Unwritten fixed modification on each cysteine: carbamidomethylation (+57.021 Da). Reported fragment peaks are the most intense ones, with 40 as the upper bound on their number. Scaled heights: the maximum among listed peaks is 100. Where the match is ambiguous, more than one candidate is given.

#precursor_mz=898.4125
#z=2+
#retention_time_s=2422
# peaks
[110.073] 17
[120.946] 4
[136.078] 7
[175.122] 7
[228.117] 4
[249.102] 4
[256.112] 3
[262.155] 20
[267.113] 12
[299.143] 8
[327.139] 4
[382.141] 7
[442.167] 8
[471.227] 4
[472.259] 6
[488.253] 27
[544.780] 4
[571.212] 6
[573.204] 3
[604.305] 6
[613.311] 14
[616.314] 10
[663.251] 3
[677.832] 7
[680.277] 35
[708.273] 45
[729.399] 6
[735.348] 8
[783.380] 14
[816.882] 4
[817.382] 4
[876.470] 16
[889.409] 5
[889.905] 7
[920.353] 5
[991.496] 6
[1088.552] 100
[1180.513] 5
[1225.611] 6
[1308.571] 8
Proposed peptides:
#1 YYDEHPDFIQPESR (prob. 99%)
Formula: C81H110N20O27
Calculated monoisotopic mass: 1794.7849 Da
Share of listed intensity explained: 92%
Bond coverage: 12 of 13
Measured neutral mass: 1794.810 Da
Order not fixed by the main ion series: P11-E12
Identified fragments:
ion	m/z
y1	175.122
y2	262.155
y4	488.253
y5	616.314
y6	729.399
y7	876.470
y8	991.496
y9	1088.552
y9^2+	544.780
y10	1225.611
y10^2+	613.311
y11^2+	677.832
y12^2+	735.348
y13^2+	816.882
b2	327.139
b3	442.167
b4	571.212
b5	708.273
b7	920.353
b9	1180.513
b10	1308.571
y4-17	471.227
y10-18^2+	604.305
a2	299.143
a5	680.277
prec-18^2+	889.409
prec-17^2+	889.905
int(EH-18)	249.102
int(EH)	267.113
int(DEH)	382.141
immonium H	110.073
immonium Y	136.078
y13^2+ 13C	817.382

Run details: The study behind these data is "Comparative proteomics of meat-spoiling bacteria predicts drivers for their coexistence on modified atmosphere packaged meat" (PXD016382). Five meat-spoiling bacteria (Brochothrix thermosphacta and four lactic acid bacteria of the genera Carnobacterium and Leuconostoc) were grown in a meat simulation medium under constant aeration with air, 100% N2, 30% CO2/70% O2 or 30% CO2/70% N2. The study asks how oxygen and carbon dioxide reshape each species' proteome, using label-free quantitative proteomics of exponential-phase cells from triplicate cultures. Sample details: material: bacterial cells; medium: meat simulation medium; time: exponential growth phase. Protein cleavage by trypsin. Setup: Q Exactive HF-X, HCD.